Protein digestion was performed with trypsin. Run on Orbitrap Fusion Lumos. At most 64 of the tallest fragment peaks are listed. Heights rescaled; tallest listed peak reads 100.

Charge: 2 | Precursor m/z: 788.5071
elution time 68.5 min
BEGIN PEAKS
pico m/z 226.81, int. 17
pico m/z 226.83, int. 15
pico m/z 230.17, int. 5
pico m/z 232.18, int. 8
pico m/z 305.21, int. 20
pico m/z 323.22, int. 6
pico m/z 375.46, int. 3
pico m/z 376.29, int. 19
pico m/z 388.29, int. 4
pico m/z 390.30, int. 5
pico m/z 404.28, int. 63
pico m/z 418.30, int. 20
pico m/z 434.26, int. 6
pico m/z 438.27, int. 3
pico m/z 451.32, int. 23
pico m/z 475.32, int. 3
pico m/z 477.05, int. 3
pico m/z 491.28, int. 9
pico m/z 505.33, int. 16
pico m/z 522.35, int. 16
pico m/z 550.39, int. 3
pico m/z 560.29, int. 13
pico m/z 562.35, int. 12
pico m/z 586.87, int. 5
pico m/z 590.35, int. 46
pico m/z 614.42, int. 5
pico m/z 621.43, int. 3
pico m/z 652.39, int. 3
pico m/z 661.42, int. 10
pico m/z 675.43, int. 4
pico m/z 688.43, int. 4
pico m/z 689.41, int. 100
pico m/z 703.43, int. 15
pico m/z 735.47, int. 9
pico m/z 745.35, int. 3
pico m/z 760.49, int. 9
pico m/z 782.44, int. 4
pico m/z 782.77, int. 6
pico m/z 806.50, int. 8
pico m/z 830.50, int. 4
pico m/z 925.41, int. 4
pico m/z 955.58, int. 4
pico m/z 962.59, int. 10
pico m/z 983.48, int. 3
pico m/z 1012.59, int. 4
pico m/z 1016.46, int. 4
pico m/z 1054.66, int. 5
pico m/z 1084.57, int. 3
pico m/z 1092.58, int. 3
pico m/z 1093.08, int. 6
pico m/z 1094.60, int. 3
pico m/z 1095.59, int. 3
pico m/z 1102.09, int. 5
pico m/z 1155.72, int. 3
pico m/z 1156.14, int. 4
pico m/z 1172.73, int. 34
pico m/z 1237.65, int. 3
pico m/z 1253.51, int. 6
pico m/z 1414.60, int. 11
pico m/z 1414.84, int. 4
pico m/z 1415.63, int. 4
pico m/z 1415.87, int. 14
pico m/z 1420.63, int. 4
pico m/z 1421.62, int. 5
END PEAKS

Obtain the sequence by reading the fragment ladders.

The precursor ion at m/z 788.5071 carries charge 2+, so its neutral mass is 1575.000 Da.

y series (read from the C-terminus; start 19.018, water plus a proton):
y1 451.32: +432.30 = K(+304.21)
y2 522.35: +71.03 = A
y3 621.43: +99.08 = V
y4 735.47: +114.04 = N
y5 806.50: +71.03 = A
y? 962.59: +156.09 = tentatively R, or G + V, order unknown
y? 1172.73: +210.14 = tentatively L/I + P, order unknown
Step from the final y ion to the whole peptide (MH+): 403.28 = V with the terminal +304.21

b ions: N-terminus first, starting mass one proton (1.007):
b1 404.28: +403.27 = V with the terminal +304.21
b3 614.42: +210.14 = tentatively L/I + P, order unknown
b? 955.58: +341.16 = a gap that this step does not resolve
b? 1054.66: +99.08 = V
Between the last b ion and the whole peptide (MH+ - H2O): 503.34 = tentatively A + K(+304.21), order unknown

Sequence with mass gaps: [TMTpro]-V<gap 210.14><gap 156.09>ANVAK[TMTpro].

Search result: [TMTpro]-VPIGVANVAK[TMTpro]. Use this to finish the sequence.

210.14: PI, 210.137 by calculation
156.09: GV, 156.090 by calculation
The peptide's calculated mass is 1575.001 Da.

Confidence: 99%
Fragment annotation: 404.28 is b1; 1172.73 is y9; 451.32 is y1; 305.21 is cleaved tag; 376.29 is a1; 522.35 is y2; 505.33 is y2-NH3; 962.59 is y7; 735.47 is y4; 806.50 is y5; 614.42 is b3; 586.87 is y9²⁺; 1054.66 is b8; 955.58 is b7; 621.43 is y3; 438.27 is int(PIGVA); 1155.72 is y9-NH3